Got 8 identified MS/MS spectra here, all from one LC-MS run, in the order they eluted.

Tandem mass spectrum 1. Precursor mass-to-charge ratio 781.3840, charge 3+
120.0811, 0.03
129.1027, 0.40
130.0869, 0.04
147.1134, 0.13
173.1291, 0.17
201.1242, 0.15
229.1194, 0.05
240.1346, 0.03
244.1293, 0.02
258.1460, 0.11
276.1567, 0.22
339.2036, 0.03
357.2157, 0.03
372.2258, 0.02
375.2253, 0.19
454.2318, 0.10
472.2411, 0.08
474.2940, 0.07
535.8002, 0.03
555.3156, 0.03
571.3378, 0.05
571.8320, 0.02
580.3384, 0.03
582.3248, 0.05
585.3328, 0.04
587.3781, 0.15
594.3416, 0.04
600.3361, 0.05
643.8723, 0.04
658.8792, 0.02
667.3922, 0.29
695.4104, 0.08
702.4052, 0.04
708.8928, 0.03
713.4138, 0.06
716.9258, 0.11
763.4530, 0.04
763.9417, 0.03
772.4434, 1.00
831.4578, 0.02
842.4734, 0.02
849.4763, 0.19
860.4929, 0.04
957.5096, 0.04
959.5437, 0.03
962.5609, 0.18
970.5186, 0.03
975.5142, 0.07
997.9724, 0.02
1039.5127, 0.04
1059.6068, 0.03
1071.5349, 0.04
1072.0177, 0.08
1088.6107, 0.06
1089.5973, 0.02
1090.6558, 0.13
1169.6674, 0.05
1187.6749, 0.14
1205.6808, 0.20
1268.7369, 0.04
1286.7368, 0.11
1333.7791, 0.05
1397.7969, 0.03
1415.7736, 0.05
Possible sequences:
1) TVFEEM[+15.9949]FATGKDPEQIVQEK | probable
Modified residues: oxidation on M6
Chemical formula: C103H160N24O36S
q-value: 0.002
Neutral mass: 2341.130 Da
Residues the ladder does not order: T1-V2, E4-D12, P13-Q18
What each peak is:
| m/z | ion |
|---|---|
| 120.0811 | imm F |
| 129.1027 | y1-18 |
| 130.0869 | y1-17 |
| 147.1134 | y1 |
| 173.1291 | a2 |
| 201.1242 | b2 |
| 258.1460 | y2-18 |
| 276.1567 | y2 |
| 970.5186 | y8 |
| 997.9724 | y17(2+) |
Further peaks fit a co-eluting peptide: EVKDKIFDLVVEK, charge 2, m/z 781.45; its peaks: b2 229.1194, b3 357.2157, y3 375.2253, b4 472.2411, y4 474.2940, y5 587.3781, b5 600.3361, y6 702.4052, y7 849.4763, b7 860.4929, y8 962.5609, b8 975.5142, y9 1090.6558, b10 1187.6749, y10 1205.6808, b11 1286.7368, y11 1333.7791

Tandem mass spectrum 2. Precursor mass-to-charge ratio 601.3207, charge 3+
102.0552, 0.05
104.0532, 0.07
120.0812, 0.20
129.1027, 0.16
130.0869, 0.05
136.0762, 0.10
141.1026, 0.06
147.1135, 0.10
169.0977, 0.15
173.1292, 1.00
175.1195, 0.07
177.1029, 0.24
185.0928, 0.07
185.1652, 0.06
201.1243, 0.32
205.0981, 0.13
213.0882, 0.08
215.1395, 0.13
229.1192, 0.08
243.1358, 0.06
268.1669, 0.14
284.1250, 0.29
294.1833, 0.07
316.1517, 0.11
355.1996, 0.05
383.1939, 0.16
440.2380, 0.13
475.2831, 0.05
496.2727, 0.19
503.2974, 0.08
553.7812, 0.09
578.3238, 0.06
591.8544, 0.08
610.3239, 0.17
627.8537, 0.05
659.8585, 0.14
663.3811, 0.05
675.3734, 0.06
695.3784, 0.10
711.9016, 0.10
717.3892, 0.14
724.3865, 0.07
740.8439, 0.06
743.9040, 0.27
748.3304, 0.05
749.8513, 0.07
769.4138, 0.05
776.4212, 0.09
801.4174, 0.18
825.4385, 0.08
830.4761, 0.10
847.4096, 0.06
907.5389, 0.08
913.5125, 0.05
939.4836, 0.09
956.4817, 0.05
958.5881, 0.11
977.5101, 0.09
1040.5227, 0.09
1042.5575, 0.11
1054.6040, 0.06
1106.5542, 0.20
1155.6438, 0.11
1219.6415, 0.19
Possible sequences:
1) SIDPAVLEM[+15.9949]IDVAKER | confident
Modified residues: oxidation on M9
Chemical formula: C77H132N20O27S
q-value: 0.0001
Neutral mass: 1800.940 Da
Residues the ladder does not order: S1-I2, D11-V12, A13-E15
What each peak is:
| m/z | ion |
|---|---|
| 102.0552 | imm E |
| 104.0532 | imm M |
| 141.1026 | int(PA-28) |
| 169.0977 | int(PA) |
| 173.1292 | a2 |
| 175.1195 | y1 |
| 185.0928 | int(DP-28) |
| 201.1243 | b2 |
| 213.0882 | int(DP) |
| 215.1395 | int(LE-28) |
| 229.1192 | int(ID) |
| 243.1358 | int(LE) |
| 268.1669 | int(PAV) |
| 284.1250 | int(DPA) |
| 316.1517 | b3 |
| 383.1939 | int(DPAV) |
| 496.2727 | y13(3+) |
| 503.2974 | y4 |
| 553.7812 | y9(2+) |
| 578.3238 | y10-64(2+) |
| 610.3239 | y10(2+) |
| 659.8585 | y11(2+) |
| 663.3811 | y12-64(2+) |
| 695.3784 | y12(2+) |
| 711.9016 | y13-64(2+) |
| 717.3892 | y6 |
| 743.9040 | y13(2+) |
| 769.4138 | y14-64(2+) |
| 801.4174 | y14(2+) |
| 825.4385 | b8 |
| 830.4761 | y7 |
| 913.5125 | y8-64 |
| 977.5101 | y8 |
| 1042.5575 | y9-64 |
| 1106.5542 | y9 |
| 1155.6438 | y10-64 |
| 1219.6415 | y10 |

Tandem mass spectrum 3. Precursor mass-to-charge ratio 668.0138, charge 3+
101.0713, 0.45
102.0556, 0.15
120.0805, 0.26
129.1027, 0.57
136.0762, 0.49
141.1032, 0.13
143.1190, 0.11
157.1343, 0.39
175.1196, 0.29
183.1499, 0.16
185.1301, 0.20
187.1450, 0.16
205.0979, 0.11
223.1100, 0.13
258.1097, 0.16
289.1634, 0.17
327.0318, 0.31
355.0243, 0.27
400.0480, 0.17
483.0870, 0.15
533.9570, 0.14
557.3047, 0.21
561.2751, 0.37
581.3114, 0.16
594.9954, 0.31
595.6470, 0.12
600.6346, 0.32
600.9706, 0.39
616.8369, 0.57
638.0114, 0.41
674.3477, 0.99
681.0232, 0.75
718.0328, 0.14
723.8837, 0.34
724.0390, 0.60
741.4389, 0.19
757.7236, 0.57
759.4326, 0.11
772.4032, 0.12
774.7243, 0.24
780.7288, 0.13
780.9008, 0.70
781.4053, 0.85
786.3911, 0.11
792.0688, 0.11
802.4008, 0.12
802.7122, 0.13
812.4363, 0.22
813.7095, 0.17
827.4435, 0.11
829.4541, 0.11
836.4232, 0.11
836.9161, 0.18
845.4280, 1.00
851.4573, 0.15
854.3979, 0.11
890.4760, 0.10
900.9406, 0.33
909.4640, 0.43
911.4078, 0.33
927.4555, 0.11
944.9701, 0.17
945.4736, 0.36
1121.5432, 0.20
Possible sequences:
1) LAQENVDAFLVMRPENR | confident
Modified residues: none
Chemical formula: C86H140N26O27S
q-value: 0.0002
Neutral mass: 2001.020 Da
Residues the ladder does not order: F9-V11, M12-E15
What each peak is:
| m/z | ion |
|---|---|
| 101.0713 | imm Q |
| 102.0556 | imm E |
| 120.0805 | imm F |
| 157.1343 | a2 |
| 175.1196 | y1 |
| 185.1301 | b2 |
| 289.1634 | y2 |
| 581.3114 | y9(2+) |
| 616.8369 | y10(2+) |
| 674.3477 | y11(2+) |
| 723.8837 | y12(2+) |
| 772.4032 | y13-17(2+) |
| 780.9008 | y13(2+) |
| 781.4053 | y13(2+) 13C |
| 802.4008 | y6 |
| 836.4232 | y14-18(2+) |
| 836.9161 | y14-17(2+) |
| 845.4280 | y14(2+) |
| 900.9406 | y15-17(2+) |
| 909.4640 | y15(2+) |
| 944.9701 | y16(2+) |
| 945.4736 | y16(2+) 13C |

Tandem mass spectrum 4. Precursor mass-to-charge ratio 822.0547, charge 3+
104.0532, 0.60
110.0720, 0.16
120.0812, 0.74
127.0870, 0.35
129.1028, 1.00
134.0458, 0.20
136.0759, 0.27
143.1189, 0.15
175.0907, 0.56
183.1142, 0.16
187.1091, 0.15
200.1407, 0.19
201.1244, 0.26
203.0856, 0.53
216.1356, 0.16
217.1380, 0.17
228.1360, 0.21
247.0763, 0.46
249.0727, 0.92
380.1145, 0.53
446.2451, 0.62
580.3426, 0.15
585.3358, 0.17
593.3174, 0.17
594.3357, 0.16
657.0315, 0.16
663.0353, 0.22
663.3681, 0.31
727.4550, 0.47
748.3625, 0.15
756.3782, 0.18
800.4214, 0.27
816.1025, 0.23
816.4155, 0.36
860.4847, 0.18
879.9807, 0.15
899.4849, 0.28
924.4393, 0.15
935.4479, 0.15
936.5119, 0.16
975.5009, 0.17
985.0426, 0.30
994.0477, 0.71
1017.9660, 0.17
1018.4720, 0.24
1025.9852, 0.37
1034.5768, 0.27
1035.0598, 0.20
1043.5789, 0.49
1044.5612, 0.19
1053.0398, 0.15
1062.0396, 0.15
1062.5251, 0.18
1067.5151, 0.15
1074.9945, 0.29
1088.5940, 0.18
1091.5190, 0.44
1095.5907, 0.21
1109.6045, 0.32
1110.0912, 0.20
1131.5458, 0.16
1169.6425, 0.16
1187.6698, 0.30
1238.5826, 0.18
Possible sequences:
1) AMINSTSADQWKM[+15.9949]DIYFPMAK | probable
Modified residues: oxidation on M13
Chemical formula: C109H166N26O33S3
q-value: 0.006
Neutral mass: 2463.142 Da
Residues the ladder does not order: A1-M2, S5-I15, P18-K21
What each peak is:
| m/z | ion |
|---|---|
| 104.0532 | imm M |
| 120.0812 | imm F |
| 129.1028 | y1-18 |
| 136.0759 | imm Y |
| 175.0907 | a2 |
| 200.1407 | y2-18 |
| 201.1244 | y2-17 |
| 203.0856 | b2 |
| 446.2451 | y4 |
| 593.3174 | y5 |
| 756.3782 | y6 |
| 1017.9660 | y17(2+) |
| 1018.4720 | y17(2+) 13C |
| 1074.9945 | y18(2+) |
| 1131.5458 | y19(2+) |

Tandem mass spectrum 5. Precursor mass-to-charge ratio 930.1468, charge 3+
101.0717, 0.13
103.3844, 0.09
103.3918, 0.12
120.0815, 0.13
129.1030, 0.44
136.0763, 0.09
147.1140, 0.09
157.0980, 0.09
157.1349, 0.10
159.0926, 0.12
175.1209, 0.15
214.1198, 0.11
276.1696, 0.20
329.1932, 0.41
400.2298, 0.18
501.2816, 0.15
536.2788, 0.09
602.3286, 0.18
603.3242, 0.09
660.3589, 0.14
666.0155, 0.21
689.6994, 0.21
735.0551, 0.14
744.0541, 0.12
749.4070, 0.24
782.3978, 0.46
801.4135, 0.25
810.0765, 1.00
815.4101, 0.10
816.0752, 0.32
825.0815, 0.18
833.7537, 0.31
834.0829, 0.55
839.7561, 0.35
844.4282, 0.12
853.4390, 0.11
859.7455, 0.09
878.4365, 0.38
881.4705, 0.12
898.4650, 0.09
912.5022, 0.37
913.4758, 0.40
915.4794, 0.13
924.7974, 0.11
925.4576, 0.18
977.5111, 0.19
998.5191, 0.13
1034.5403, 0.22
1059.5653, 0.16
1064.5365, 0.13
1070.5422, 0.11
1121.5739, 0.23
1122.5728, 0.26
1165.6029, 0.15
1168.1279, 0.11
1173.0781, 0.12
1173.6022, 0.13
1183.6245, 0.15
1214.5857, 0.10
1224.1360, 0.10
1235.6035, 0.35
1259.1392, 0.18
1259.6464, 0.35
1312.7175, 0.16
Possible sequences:
1) GVGMDIVRNQIEQINGSVEFTTAPGR | confident
Modified residues: none
Chemical formula: C118H194N36O40S
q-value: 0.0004
Neutral mass: 2787.419 Da
Residues the ladder does not order: G1-V2, M4-Q10, E12-I14, P24-G25
What each peak is:
| m/z | ion |
|---|---|
| 101.0717 | imm Q |
| 120.0815 | imm F |
| 129.1030 | a2 |
| 157.0980 | b2 |
| 175.1209 | y1 |
| 214.1198 | b3 |
| 329.1932 | y3 |
| 400.2298 | y4 |
| 501.2816 | y5 |
| 602.3286 | y6 |
| 749.4070 | y7 |
| 878.4365 | y8 |
| 925.4576 | b9-17 |
| 977.5111 | y9 |
| 1064.5365 | y10 |
| 1070.5422 | b10 |
| 1121.5739 | y11 |
| 1122.5728 | y11 13C |
| 1165.6029 | b11-18 |
| 1183.6245 | b11 |
| 1235.6035 | y12 |

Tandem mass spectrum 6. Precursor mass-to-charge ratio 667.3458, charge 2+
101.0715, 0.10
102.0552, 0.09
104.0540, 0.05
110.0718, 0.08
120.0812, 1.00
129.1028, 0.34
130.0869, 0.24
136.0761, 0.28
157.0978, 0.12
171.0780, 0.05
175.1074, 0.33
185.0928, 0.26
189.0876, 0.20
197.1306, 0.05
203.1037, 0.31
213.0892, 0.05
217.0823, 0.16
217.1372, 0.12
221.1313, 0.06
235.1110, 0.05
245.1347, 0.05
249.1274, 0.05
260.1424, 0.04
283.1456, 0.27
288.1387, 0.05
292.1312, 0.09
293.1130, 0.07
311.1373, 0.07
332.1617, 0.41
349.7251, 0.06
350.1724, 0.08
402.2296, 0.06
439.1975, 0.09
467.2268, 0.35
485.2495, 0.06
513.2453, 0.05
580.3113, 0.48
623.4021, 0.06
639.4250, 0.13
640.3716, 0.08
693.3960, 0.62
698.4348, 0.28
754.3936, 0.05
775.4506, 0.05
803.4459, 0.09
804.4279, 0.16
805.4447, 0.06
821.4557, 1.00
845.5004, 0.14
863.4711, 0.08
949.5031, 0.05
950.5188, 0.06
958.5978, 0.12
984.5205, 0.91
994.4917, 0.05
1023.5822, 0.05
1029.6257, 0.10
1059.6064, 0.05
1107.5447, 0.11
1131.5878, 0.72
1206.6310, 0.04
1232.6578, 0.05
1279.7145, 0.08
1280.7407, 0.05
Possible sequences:
1) TTFYQIIREY | confident
Modified residues: none
Chemical formula: C63H92N14O18
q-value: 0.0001
Neutral mass: 1332.677 Da
Residues the ladder does not order: R8-Y10
What each peak is:
| m/z | ion |
|---|---|
| 101.0715 | imm Q |
| 102.0552 | imm E |
| 120.0812 | imm F |
| 136.0761 | imm Y |
| 175.1074 | a2 |
| 185.0928 | b2-18 |
| 203.1037 | b2 |
| 292.1312 | int(YQ) |
| 293.1130 | y2-18 |
| 332.1617 | b3-18 |
| 350.1724 | b3 |
| 402.2296 | y6-18(2+) |
| 439.1975 | int(FYQ) |
| 467.2268 | y3 |
| 580.3113 | y4 |
| 693.3960 | y5 |
| 803.4459 | y6-18 |
| 804.4279 | y6-17 |
| 821.4557 | y6 |
| 984.5205 | y7 |
| 1131.5878 | y8 |
Further peaks fit a co-eluting peptide: SEEDFISYALFPQVAKR, charge 3, m/z 667.35; its peaks: b2 217.0823, y6 698.4348, y7 845.5004, y9 1029.6257, y11 1279.7145

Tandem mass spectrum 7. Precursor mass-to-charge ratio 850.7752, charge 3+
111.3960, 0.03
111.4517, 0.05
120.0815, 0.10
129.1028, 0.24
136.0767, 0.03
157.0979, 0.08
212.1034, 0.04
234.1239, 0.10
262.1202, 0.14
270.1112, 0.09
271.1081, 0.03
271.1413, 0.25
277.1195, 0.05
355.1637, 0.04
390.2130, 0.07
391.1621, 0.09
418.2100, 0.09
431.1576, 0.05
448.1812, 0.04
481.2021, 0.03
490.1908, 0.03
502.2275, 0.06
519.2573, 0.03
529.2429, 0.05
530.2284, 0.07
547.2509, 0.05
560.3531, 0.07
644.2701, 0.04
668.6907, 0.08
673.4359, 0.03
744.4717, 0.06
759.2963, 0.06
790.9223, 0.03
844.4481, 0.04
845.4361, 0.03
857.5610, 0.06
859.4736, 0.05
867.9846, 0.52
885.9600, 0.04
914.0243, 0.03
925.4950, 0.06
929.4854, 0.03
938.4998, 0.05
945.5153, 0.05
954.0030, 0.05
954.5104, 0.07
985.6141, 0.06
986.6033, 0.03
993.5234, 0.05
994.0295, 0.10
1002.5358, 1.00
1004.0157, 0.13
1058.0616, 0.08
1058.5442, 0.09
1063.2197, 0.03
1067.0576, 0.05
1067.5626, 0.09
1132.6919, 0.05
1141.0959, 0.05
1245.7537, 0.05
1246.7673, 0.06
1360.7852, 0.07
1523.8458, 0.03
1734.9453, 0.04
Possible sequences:
1) GVNFEPGDPNYDLFQLAIRVASK | confident
Modified residues: none
Chemical formula: C116H176N30O35
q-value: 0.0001
Neutral mass: 2549.304 Da
Residues the ladder does not order: G1-V2, P9-N10, R19-K23
What each peak is:
| m/z | ion |
|---|---|
| 120.0815 | imm F |
| 129.1028 | a2 |
| 136.0767 | imm Y |
| 157.0979 | b2 |
| 212.1034 | int(PN) |
| 234.1239 | int(NF-28) |
| 262.1202 | int(NF) |
| 270.1112 | int(PGD) |
| 271.1413 | b3 |
| 277.1195 | int(FE) |
| 390.2130 | a4 |
| 391.1621 | int(NFE) |
| 418.2100 | b4 |
| 481.2021 | int(PGDPN) |
| 490.1908 | int(DPNY) |
| 519.2573 | a5 |
| 529.2429 | b5-18 |
| 530.2284 | b5-17 |
| 547.2509 | b5 |
| 560.3531 | y5 |
| 644.2701 | int(PGDPNY) |
| 673.4359 | y6 |
| 744.4717 | y7 |
| 857.5610 | y8 |
| 859.4736 | y15-17(2+) |
| 867.9846 | y15(2+) |
| 925.4950 | y16(2+) |
| 954.0030 | y17(2+) |
| 954.5104 | y17(2+) 13C |
| 985.6141 | y9 |
| 993.5234 | y18-18(2+) |
| 994.0295 | y18-17(2+) |
| 1002.5358 | y18(2+) |
| 1058.0616 | y19-18(2+) |
| 1058.5442 | y19-17(2+) |
| 1067.0576 | y19(2+) |
| 1067.5626 | y19(2+) 13C |
| 1132.6919 | y10 |
| 1245.7537 | y11 |
| 1246.7673 | y11 13C |
| 1360.7852 | y12 |
| 1523.8458 | y13 |
| 1734.9453 | y15 |

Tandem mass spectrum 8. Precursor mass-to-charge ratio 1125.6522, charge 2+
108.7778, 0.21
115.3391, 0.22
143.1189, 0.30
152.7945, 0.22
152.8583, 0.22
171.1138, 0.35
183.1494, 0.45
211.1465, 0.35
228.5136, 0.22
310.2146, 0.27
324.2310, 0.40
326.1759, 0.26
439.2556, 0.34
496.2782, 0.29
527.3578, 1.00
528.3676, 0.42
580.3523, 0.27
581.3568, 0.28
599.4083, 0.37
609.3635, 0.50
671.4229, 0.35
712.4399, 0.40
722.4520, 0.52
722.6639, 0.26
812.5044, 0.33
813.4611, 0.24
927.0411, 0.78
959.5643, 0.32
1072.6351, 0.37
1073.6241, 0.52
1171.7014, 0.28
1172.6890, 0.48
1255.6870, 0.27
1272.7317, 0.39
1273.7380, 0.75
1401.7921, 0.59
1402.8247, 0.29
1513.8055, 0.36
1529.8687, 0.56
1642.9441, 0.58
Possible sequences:
1) GLLDPILQQTVNFVNAPVLAK | probable
Modified residues: none
Chemical formula: C104H172N26O29
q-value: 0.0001
Neutral mass: 2249.290 Da
Residues the ladder does not order: G1-L2, L3-P5, N12-V14, N15-A16, P17-K21
What each peak is:
| m/z | ion |
|---|---|
| 143.1189 | a2 |
| 171.1138 | b2 |
| 310.2146 | int(PVL) |
| 324.2310 | int(PIL) |
| 326.1759 | int(LDP) |
| 439.2556 | int(LLDP) |
| 496.2782 | b5 |
| 527.3578 | y5 |
| 580.3523 | int(PILQQ) |
| 609.3635 | b6 |
| 712.4399 | y7 |
| 722.4520 | b7 |
| 1072.6351 | y10 |
| 1171.7014 | y11 |
| 1272.7317 | y12 |

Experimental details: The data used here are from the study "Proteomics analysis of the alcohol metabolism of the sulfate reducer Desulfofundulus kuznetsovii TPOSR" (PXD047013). The origin of the sample is Desulfofundulus sp. TPOSR. The sample: strain: TPOSR (DSM 110707); genome: GCF_011393055.1; material: cells; treatment: lactate (20 mM) as electron donor; time: mid-exponential phase. The proteins were cleaved with trypsin. Tandem mass spectra were obtained on Orbitrap Exploris 480 by means of HCD fragmentation.